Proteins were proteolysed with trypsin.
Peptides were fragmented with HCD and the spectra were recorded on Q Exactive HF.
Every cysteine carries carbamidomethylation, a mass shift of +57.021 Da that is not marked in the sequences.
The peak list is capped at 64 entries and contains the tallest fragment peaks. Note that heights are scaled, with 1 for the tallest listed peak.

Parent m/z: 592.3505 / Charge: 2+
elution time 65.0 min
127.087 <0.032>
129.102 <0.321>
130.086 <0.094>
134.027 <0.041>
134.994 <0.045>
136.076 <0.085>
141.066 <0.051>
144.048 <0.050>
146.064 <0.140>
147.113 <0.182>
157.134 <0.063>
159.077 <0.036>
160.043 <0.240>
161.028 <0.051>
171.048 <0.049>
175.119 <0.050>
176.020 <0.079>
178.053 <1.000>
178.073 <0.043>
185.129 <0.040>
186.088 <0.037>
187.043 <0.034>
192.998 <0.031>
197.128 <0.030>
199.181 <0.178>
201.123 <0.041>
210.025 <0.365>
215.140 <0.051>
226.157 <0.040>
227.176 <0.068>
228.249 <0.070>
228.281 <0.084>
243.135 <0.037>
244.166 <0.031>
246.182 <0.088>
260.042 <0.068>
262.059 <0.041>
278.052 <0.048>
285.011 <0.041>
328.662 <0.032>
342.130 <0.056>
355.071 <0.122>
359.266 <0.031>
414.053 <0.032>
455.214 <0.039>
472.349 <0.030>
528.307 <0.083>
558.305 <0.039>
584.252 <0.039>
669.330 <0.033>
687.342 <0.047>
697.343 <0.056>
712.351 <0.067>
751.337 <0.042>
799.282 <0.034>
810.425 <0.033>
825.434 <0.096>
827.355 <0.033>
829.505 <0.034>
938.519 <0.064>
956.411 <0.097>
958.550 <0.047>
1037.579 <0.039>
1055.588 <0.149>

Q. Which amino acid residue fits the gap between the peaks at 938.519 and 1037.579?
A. The two peaks differ by 99.060; this matches valine (V), residue mass 99.068.

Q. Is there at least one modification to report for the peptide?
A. No modifications to list.

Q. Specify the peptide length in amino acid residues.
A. It has 10 residues.

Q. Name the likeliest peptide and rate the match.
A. {"KPEDIELLVK": "99%"}

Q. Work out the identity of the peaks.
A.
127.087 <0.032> ?
129.102 <0.321> y1-H2O
130.086 <0.094> y1-NH3
134.027 <0.041> ?
134.994 <0.045> ?
136.076 <0.085> ?
141.066 <0.051> ?
144.048 <0.050> ?
146.064 <0.140> ?
147.113 <0.182> y1
157.134 <0.063> ?
159.077 <0.036> ?
160.043 <0.240> ?
161.028 <0.051> ?
171.048 <0.049> ?
175.119 <0.050> ?
176.020 <0.079> ?
178.053 <1.000> ?
178.073 <0.043> ?
185.129 <0.040> ?
186.088 <0.037> ?
187.043 <0.034> ?
192.998 <0.031> ?
197.128 <0.030> ?
199.181 <0.178> ?
201.123 <0.041> ?
210.025 <0.365> ?
215.140 <0.051> ?
226.157 <0.040> b2
227.176 <0.068> ?
228.249 <0.070> ?
228.281 <0.084> ?
243.135 <0.037> ?
244.166 <0.031> ?
246.182 <0.088> y2
260.042 <0.068> ?
262.059 <0.041> ?
278.052 <0.048> ?
285.011 <0.041> ?
328.662 <0.032> ?
342.130 <0.056> ?
355.071 <0.122> ?
359.266 <0.031> y3
414.053 <0.032> ?
455.214 <0.039> ?
472.349 <0.030> y4
528.307 <0.083> y9++
558.305 <0.039> ?
584.252 <0.039> ?
669.330 <0.033> ?
687.342 <0.047> ?
697.343 <0.056> ?
712.351 <0.067> b6
751.337 <0.042> ?
799.282 <0.034> ?
810.425 <0.033> ?
825.434 <0.096> b7
827.355 <0.033> ?
829.505 <0.034> y7
938.519 <0.064> b8
956.411 <0.097> ?
958.550 <0.047> y8
1037.579 <0.039> b9
1055.588 <0.149> y9